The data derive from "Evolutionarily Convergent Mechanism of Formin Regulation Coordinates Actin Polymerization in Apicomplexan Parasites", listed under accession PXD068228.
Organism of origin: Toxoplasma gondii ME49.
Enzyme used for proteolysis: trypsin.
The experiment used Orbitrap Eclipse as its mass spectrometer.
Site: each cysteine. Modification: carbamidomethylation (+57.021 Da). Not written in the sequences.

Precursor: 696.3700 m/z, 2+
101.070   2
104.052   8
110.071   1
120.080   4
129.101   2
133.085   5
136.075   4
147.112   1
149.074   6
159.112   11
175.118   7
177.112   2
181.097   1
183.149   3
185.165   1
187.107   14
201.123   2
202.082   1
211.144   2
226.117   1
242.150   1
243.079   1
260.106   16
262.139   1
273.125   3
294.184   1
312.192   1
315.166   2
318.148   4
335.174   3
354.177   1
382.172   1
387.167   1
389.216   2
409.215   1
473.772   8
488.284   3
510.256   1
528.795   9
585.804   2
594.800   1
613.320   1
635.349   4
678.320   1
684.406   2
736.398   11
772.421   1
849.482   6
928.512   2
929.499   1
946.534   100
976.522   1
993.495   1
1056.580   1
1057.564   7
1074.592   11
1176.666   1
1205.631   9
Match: SVMQPITFVVDR
Est. probability: 99%
Mods: none
Formula: C62H102N16O18S
Calculated mass: 1390.7279 Da
Mass error: -1.7 ppm
Explained intensity: 81%
Bonds covered: 9 of 11
Species: Toxoplasma gondii
Stretches of unproven order: S1-V2, V10-D11
Explained peaks:
175.118,y1
389.216,y3
488.284,y4
635.349,y5
736.398,y6
849.482,y7
946.534,y8
473.772,y8²⁺
1074.592,y9
1205.631,y10
187.107,b2
318.148,b3
929.499,y8-NH3
1056.580,y9-H2O
1057.564,y9-NH3
528.795,y9-H2O²⁺
159.112,a2
183.149,int PI-CO
211.144,int PI
226.117,int QP
260.106,int MQ
312.192,int PIT
101.070,Q immonium
104.052,M immonium
120.080,F immonium